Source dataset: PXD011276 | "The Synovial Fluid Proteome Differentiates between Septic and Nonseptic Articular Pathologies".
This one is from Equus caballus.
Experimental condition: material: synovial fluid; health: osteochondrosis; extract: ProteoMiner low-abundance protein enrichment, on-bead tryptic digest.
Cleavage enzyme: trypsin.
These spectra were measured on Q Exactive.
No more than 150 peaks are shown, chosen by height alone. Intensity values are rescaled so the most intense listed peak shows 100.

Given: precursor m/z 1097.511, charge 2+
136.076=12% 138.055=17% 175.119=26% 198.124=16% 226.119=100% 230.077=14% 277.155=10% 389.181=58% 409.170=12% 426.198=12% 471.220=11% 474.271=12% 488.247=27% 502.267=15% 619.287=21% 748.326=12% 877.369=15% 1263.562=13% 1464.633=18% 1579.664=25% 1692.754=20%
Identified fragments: 175.119 -> y1 +R | 488.247 -> y4 +PSE | 619.287 -> y5 +M | 748.326 -> y6 +E | 877.369 -> y7 +E | 1263.562 -> y10 +SWI | 1464.633 -> y12 +SN | 1579.664 -> y13 +D | 1692.754 -> y14 +L | 226.119 -> b2 +PQ | 389.181 -> b3 +Y | 502.267 -> b4 +L | 471.220 -> y4-NH3 | 198.124 -> a2 | 474.271 -> a4 | 277.155 -> internal YL | 136.076 -> immonium Y
Candidates:
* PQYLLDSNSWIEEMPSER (0.99)
Modified residues: none
Formula: C96H144N24O33S
Explained intensity: 88%
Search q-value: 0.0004
Measured neutral mass: 2193.007 Da
Peptide ends: one end was not made by the enzyme
Order taken from the database: P1-Q2, S7-N8, S9-I11, P15-E17